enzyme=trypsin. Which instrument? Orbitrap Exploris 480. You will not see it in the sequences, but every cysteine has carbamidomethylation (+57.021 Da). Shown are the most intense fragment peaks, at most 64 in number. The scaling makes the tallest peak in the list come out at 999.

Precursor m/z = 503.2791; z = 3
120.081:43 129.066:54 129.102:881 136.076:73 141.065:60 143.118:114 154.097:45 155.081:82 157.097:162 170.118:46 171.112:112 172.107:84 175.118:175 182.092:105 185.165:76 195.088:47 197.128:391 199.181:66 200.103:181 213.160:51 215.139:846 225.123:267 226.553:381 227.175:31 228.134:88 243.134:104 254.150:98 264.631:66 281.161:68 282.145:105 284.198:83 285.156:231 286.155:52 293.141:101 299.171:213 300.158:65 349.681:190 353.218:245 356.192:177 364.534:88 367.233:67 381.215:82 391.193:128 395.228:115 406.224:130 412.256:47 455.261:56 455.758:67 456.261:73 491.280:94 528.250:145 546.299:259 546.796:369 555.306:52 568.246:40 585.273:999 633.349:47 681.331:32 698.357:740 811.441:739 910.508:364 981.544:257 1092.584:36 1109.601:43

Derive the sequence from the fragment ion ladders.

The 3+ precursor ion, m/z 503.2791, has neutral mass 1506.815 Da.

Take water plus a proton (19.018) as the start and read the y series from the C-terminus:
y1 175.118: +156.100 = R
y3 391.193: +216.075 = maybe D + T, or E + S; order not shown
y4 528.250: +137.057 = H
y5 585.273: +57.023 = G
y6 698.357: +113.084 = L/I
y7 811.441: +113.084 = L/I
y8 910.508: +99.067 = V
y9 981.544: +71.036 = A
y10 1109.601: +128.057 = Q
Subtract the last y ion from the whole peptide (MH+): 398.22 = a gap, not read here

Stepping through the b ions from the N-terminus, beginning from a proton (1.007):
b2 243.134: +242.127 = maybe E + L/I, or K + N; order not shown
b3 300.158: +57.024 = G

Across the two ladders, b 300.158 to the complement of y 1109.601: 99.07 = V

What the steps support is (242.127 Da)GVQAVLLGH(216.075 Da)R; they leave the rest open. L = Leu or Ile.

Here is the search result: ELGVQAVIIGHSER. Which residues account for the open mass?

Gap 242.127 -> EL (242.127)
Gap 216.075 -> SE (216.075)
The peptide's calculated mass is 1506.815 Da.

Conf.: 99%
Assigned peaks:
* 129.10 = internal GV-28
* 143.12 = internal LG-28
* 157.10 = internal GV
* 171.11 = internal LG
* 172.11 = internal QA-28
* 175.12 = y_1
* 185.17 = internal VI-28
* 195.09 = internal GH
* 199.18 = internal II-28
* 200.10 = internal QA
* 213.16 = internal VI
* 215.14 = a_2
* 225.12 = b_2-18
* 227.18 = internal II
* 228.13 = internal VQ
* 243.13 = b_2
* 264.63 = y_4^2
* 282.15 = b_3-18
* 284.20 = internal AVI
* 285.16 = internal GVQ
* 293.14 = y_5^2
* 299.17 = internal VQA
* 300.16 = b_3
* 349.68 = y_6^2
* 356.19 = internal GVQA
* 381.22 = b_4-18
* 391.19 = y_3
* 406.22 = y_7^2
* 412.26 = internal QAVI
* 455.76 = y_8^2
* 456.26 = y_8^2 iso1
* 491.28 = y_9^2
* 528.25 = y_4
* 546.30 = y_10-18^2
* 546.80 = y_10-17^2
* 555.31 = y_10^2
* 568.25 = y_5-17
* 585.27 = y_5
* 633.35 = y_12^2
* 681.33 = y_6-17
* 698.36 = y_6
* 811.44 = y_7
* 910.51 = y_8
* 981.54 = y_9
* 1092.58 = y_10-17
* 1109.60 = y_10